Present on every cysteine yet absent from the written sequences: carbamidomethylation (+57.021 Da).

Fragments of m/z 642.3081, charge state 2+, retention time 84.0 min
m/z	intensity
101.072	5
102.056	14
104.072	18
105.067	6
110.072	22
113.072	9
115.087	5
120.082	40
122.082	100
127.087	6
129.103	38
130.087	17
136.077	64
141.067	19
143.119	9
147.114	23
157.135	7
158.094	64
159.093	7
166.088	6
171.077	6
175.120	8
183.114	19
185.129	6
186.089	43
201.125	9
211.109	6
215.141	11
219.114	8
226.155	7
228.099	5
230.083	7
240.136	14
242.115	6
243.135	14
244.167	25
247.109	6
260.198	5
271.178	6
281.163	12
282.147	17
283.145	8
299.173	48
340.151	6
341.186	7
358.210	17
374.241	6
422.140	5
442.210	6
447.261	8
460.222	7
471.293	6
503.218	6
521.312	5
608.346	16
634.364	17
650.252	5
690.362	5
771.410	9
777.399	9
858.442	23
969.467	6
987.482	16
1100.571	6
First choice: (pyro)-QVEYM(ox)YINPK (high, 99%)
Error: +8.8 ppm | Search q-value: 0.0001 | Order not fixed by the main ion series: Q1-V2
What each peak is: 136.077 is Y immonium, 129.103 is y1-H2O, 244.167 is y2, 147.114 is y1, 183.114 is a2, 130.087 is y1-NH3, 634.364 is y5, 358.210 is y3, 102.056 is E immonium, 226.155 is y2-H2O, 341.186 is y3-NH3, 471.293 is y4, 503.218 is b4, 340.151 is b3, 211.109 is b2, 101.072 is Q immonium, 650.252 is b5

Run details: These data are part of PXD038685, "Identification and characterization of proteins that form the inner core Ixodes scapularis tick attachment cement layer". Species in the dataset: Ixodes scapularis and Oryctolagus cuniculus. Digest: trypsin. Measurements were performed with Q Exactive HF as the instrument.